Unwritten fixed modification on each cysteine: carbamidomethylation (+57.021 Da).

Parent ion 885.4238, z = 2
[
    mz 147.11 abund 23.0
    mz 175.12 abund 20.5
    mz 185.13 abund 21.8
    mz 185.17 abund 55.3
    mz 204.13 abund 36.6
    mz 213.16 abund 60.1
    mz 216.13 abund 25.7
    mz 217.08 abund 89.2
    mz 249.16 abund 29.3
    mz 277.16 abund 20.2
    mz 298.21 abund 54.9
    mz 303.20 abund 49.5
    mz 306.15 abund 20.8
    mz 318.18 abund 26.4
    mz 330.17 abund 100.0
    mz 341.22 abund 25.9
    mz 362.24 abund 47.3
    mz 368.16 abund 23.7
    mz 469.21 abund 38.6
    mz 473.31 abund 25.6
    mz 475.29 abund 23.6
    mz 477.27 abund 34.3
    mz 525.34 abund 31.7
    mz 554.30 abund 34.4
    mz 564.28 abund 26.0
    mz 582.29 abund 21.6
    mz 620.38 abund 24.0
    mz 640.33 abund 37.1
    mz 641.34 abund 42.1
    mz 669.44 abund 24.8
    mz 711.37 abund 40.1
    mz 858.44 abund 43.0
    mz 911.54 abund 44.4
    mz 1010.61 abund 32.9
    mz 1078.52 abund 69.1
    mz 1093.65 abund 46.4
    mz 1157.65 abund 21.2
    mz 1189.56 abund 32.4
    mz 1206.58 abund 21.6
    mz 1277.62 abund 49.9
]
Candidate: TDLYAQGYFAYDSKK
Estimated confidence: high, 99%
Elemental formula: C82H116N18O26; Mass error: +1.3 ppm; Measured neutral mass: 1768.833 Da; Residues whose order the peaks leave open: T1-D2, G7-Y8, S13-K14
Assigned peaks:
[
    mz 147.11 abund 23.0 "y1"
    mz 175.12 abund 20.5 "unassigned"
    mz 185.13 abund 21.8 "unassigned"
    mz 185.17 abund 55.3 "unassigned"
    mz 204.13 abund 36.6 "unassigned"
    mz 213.16 abund 60.1 "unassigned"
    mz 216.13 abund 25.7 "unassigned"
    mz 217.08 abund 89.2 "b2"
    mz 249.16 abund 29.3 "unassigned"
    mz 277.16 abund 20.2 "unassigned"
    mz 298.21 abund 54.9 "unassigned"
    mz 303.20 abund 49.5 "unassigned"
    mz 306.15 abund 20.8 "unassigned"
    mz 318.18 abund 26.4 "unassigned"
    mz 330.17 abund 100.0 "b3"
    mz 341.22 abund 25.9 "unassigned"
    mz 362.24 abund 47.3 "y3"
    mz 368.16 abund 23.7 "internal GYF"
    mz 469.21 abund 38.6 "unassigned"
    mz 473.31 abund 25.6 "unassigned"
    mz 475.29 abund 23.6 "unassigned"
    mz 477.27 abund 34.3 "y4"
    mz 525.34 abund 31.7 "unassigned"
    mz 554.30 abund 34.4 "unassigned"
    mz 564.28 abund 26.0 "unassigned"
    mz 582.29 abund 21.6 "unassigned"
    mz 620.38 abund 24.0 "unassigned"
    mz 640.33 abund 37.1 "y5"
    mz 641.34 abund 42.1 "unassigned"
    mz 669.44 abund 24.8 "unassigned"
    mz 711.37 abund 40.1 "y6"
    mz 858.44 abund 43.0 "y7"
    mz 911.54 abund 44.4 "unassigned"
    mz 1010.61 abund 32.9 "unassigned"
    mz 1078.52 abund 69.1 "y9"
    mz 1093.65 abund 46.4 "unassigned"
    mz 1157.65 abund 21.2 "unassigned"
    mz 1189.56 abund 32.4 "y10-NH3"
    mz 1206.58 abund 21.6 "y10"
    mz 1277.62 abund 49.9 "y11"
]

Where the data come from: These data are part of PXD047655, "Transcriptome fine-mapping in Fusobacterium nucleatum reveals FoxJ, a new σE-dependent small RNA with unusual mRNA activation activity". In terms of species, the sample is from Fusobacterium nucleatum subsp. nucleatum ATCC 23726. Recorded for this sample: strain: ATCC 23726; material: cells; genome: NZ_CP028109.1. Proteolysis: trypsin. The instrument in this experiment was Orbitrap Fusion; ions were fragmented by HCD.